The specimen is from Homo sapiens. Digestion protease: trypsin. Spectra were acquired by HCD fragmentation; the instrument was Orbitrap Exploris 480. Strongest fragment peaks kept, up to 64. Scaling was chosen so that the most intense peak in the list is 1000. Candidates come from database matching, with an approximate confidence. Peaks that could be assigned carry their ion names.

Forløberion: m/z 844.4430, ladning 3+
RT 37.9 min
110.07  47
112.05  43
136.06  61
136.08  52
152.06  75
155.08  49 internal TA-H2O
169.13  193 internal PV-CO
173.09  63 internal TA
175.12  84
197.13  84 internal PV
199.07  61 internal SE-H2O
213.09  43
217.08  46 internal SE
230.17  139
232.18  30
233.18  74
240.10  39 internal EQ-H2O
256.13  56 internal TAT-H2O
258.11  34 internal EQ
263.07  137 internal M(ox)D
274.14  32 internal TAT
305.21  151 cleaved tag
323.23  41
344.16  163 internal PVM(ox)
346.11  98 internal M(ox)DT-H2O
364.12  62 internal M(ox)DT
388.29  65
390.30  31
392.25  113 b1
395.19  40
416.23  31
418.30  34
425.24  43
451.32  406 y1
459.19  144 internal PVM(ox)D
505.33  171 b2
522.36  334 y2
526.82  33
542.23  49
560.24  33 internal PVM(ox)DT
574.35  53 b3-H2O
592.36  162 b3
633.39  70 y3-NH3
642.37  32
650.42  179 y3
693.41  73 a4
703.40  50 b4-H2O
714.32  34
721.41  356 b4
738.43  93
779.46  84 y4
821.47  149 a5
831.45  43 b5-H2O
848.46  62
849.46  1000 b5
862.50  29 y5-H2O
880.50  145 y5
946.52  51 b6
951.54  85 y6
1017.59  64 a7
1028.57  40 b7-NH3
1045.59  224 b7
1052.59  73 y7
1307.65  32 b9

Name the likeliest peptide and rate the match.
(tmtpro)-SLSEQPVM(ox)DTATATEQAK(tmtpro) (firm, 99%)

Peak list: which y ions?
y1, y2, y3, y4, y5, y6 and y7.

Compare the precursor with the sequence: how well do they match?
Expected m/z 844.4433; deviation -0.4 ppm.

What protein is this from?
Negative elongation factor E (NELFE, P18615), residues 49 to 66.